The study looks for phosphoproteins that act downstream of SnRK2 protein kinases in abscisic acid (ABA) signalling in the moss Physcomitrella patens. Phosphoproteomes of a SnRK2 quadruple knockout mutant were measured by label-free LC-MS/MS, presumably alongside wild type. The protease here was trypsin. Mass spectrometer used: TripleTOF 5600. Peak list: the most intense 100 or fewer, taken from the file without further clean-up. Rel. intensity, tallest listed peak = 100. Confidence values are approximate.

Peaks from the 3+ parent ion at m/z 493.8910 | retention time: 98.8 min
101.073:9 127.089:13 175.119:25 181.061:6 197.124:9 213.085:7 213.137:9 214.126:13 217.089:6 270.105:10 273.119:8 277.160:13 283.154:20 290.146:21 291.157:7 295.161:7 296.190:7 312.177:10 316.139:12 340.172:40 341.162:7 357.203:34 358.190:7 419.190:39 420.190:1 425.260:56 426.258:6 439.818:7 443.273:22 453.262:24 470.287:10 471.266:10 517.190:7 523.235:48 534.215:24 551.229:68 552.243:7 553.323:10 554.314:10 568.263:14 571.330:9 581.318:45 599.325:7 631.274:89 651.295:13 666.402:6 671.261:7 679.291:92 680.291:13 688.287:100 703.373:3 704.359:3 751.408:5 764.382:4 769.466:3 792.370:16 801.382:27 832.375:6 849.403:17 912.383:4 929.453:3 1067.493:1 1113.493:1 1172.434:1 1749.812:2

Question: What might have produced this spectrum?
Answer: RGS(ph)GIQLGPDEDR
P(correct): 0.99

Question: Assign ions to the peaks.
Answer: 175.12 y1, 213.09 internal PD, 214.13 b2, 273.12 y2-NH3, 283.15 b3-H3PO4, 290.15 y2, 291.16 b6-H3PO4^2+, 316.14 y5^2+, 340.17 b4-H3PO4, 419.19 y3, 420.19 y3 13C, 453.26 b5-H3PO4, 517.19 y4-NH3, 534.22 y4, 551.23 b5, 581.32 b6-H3PO4, 631.27 y5, 651.30 a6, 671.26 y6-NH3, 679.29 b6, 680.29 b6 13C, 688.29 y6, 751.41 b8-H3PO4, 764.38 a7, 792.37 b7, 801.38 y7, 832.38 b8-NH3, 849.40 b8

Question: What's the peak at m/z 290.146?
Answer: m/z 290.146, ion y2, the last 2 residues (DR), charge 1+.